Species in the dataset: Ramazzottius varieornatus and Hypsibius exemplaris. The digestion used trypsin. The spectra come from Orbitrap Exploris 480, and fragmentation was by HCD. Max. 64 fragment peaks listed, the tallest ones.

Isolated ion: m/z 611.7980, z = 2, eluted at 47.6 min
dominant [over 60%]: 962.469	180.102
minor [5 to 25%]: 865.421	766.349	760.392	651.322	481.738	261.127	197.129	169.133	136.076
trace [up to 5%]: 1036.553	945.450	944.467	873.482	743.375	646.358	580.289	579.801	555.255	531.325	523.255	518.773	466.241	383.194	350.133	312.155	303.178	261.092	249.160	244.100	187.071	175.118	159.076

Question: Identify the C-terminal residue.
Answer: Arginine, i.e. R.

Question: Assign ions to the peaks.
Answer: 175.118 y1; 303.178 y3; 466.241 y4; 580.289 y5; 651.322 y6; 766.349 y7; 865.421 y8; 962.469 y9; 481.738 y9++; 555.255 y10++; 261.127 b2; 944.467 y9-H2O; 945.450 y9-NH3; 523.255 y10-CH4SO++; 197.129 b2-CH4SO; 579.801 parent-CH4SO++; 159.076 internal-DA-CO; 187.071 internal-DA; 312.155 internal-PVD; 383.194 internal-PVDA; 136.076 imm Y

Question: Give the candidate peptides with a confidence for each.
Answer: {"LM[+15.9949]PVDANYAGR": "99%"}

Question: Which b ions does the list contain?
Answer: b2.

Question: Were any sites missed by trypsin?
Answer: There are none.